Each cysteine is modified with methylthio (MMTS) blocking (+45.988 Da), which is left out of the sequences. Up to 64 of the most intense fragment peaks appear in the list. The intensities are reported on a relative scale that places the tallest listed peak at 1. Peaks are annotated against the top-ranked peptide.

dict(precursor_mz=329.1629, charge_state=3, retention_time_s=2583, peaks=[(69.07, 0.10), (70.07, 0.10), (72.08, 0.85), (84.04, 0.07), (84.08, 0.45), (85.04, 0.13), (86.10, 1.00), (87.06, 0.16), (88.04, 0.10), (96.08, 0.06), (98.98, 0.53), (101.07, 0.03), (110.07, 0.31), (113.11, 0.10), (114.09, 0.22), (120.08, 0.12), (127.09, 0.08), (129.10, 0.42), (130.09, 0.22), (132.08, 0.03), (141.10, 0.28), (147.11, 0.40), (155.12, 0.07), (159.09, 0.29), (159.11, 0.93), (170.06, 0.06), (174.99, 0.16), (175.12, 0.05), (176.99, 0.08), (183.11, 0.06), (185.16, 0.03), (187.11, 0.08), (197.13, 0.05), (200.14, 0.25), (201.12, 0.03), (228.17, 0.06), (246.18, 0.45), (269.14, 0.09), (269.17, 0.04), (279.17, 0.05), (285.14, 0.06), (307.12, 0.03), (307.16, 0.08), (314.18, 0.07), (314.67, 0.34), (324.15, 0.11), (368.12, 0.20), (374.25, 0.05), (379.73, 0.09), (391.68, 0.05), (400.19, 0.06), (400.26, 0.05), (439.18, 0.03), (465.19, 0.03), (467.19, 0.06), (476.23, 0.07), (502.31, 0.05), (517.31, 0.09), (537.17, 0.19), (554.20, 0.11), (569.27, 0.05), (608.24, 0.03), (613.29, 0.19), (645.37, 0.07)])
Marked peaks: 147.11 [y1], 246.18 [y2], 476.23 [y4], 613.29 [y5], 400.19 [y6++], 187.11 [b2], 129.10 [y1-H2O], 130.09 [y1-NH3], 228.17 [y2-H2O], 391.68 [y6-NH3++], 159.11 [a2], 368.12 [int(HDD)], 467.19 [int(HDDV)], 554.20 [int(WHDD)], 72.08 [imm(V)], 84.08 [imm(K-NH3)], 88.04 [imm(D)], 110.07 [imm(H)], 159.09 [imm(W)]
Putative IDs: {"SVWHDDVK": "very strong"}
Calculated monoisotopic mass: 984.4665 Da | Error: +0.4 ppm | Bonds covered: 5 of 7 | From protein: Saccharolysin (PRD1, P25375) | Residues: 413-420 | Taxon: Saccharomyces cerevisiae | Observed mass: 984.467 Da | Stretches of unproven order: S1-V2

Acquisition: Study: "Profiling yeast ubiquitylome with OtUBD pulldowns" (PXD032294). In terms of species, the sample is from Saccharomyces cerevisiae. The study tests an affinity resin built from a high-affinity ubiquitin-binding domain (OtUBD) for enriching ubiquitylated proteins from budding yeast lysates. One experiment compares OtUBD resin with a control resin under native and denaturing lysis. A second compares OtUBD-enriched ubiquitylomes of wild-type yeast with E3 ligase deletion strains (bre1Δ, pib1Δ) by label-free quantitation. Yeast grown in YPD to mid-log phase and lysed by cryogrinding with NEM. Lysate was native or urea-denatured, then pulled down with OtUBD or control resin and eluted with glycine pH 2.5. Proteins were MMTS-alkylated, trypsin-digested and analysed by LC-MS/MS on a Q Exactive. Proteolysis: trypsin. Instrument = Q Exactive.